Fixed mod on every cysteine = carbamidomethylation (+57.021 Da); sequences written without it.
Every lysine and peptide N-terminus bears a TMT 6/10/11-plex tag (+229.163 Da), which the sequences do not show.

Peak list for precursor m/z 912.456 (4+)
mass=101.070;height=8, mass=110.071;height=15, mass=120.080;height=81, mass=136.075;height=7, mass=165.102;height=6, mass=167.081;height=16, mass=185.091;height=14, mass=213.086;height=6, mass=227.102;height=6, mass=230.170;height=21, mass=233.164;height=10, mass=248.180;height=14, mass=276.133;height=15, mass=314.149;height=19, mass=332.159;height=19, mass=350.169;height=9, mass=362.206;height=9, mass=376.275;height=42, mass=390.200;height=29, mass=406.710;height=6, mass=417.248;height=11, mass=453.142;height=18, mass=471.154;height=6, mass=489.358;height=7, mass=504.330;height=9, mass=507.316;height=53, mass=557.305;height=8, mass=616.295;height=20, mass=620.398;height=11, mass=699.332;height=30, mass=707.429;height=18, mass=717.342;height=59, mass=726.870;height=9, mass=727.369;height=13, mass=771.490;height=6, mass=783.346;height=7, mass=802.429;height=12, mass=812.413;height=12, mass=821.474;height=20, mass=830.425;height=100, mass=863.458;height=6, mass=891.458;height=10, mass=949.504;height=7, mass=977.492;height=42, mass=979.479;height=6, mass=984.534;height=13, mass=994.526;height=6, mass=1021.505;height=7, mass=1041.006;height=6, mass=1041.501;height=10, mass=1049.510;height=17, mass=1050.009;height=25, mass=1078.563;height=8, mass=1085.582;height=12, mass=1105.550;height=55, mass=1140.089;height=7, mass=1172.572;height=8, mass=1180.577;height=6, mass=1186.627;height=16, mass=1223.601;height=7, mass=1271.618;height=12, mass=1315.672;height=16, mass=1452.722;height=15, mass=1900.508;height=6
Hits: {"CPETLFQPSFIGMESAGIHETTYNSIMK": "very strong"}
Modifications: only the fixed ones
Calculated mass: 3645.7923 Da
Explained intensity: 80%
Backbone bonds with an ion: 17 of 27
Neutral mass: 3645.795 Da
Residues the ladder does not order: P2-E3, P8-I11, G12-I18
Marked peaks:
mass=101.070;height=8 = Imm-Q, mass=110.071;height=15 = Imm-H, mass=120.080;height=81 = Imm-F, mass=136.075;height=7 = Imm-Y, mass=165.102;height=6 = unknown, mass=167.081;height=16 = int. PS-H2O, mass=185.091;height=14 = int. PS, mass=213.086;height=6 = unknown, mass=227.102;height=6 = int. PE, mass=230.170;height=21 = intact tag, mass=233.164;height=10 = unknown, mass=248.180;height=14 = unknown, mass=276.133;height=15 = int. FQ, mass=314.149;height=19 = int. PSF-H2O, mass=332.159;height=19 = int. PSF, mass=350.169;height=9 = unknown, mass=362.206;height=9 = a1, mass=376.275;height=42 = y1, mass=390.200;height=29 = b1, mass=406.710;height=6 = unknown, mass=417.248;height=11 = unknown, mass=453.142;height=18 = unknown, mass=471.154;height=6 = unknown, mass=489.358;height=7 = unknown, mass=504.330;height=9 = unknown, mass=507.316;height=53 = y2, mass=557.305;height=8 = unknown, mass=616.295;height=20 = b3, mass=620.398;height=11 = y3, mass=699.332;height=30 = b4-H2O, mass=707.429;height=18 = y4, mass=717.342;height=59 = b4, mass=726.870;height=9 = y10^2, mass=727.369;height=13 = y10^2 isotope, mass=771.490;height=6 = unknown, mass=783.346;height=7 = unknown, mass=802.429;height=12 = a5, mass=812.413;height=12 = b5-H2O, mass=821.474;height=20 = y5, mass=830.425;height=100 = b5, mass=863.458;height=6 = unknown, mass=891.458;height=10 = unknown, mass=949.504;height=7 = a6, mass=977.492;height=42 = b6, mass=979.479;height=6 = unknown, mass=984.534;height=13 = y6, mass=994.526;height=6 = unknown, mass=1021.505;height=7 = unknown, mass=1041.006;height=6 = unknown, mass=1041.501;height=10 = unknown, mass=1049.510;height=17 = y17^2, mass=1050.009;height=25 = y17^2 isotope, mass=1078.563;height=8 = unknown, mass=1085.582;height=12 = y7, mass=1105.550;height=55 = b7, mass=1140.089;height=7 = unknown, mass=1172.572;height=8 = unknown, mass=1180.577;height=6 = unknown, mass=1186.627;height=16 = y8, mass=1223.601;height=7 = unknown, mass=1271.618;height=12 = y21^2, mass=1315.672;height=16 = y9, mass=1452.722;height=15 = y10, mass=1900.508;height=6 = unknown

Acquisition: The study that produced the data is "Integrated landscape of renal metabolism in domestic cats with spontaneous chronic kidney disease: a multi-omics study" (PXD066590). Sample species: Felis catus. Conditions of this sample: material: kidney cortex. enzyme=trypsin. MS instrument: Orbitrap Fusion Lumos.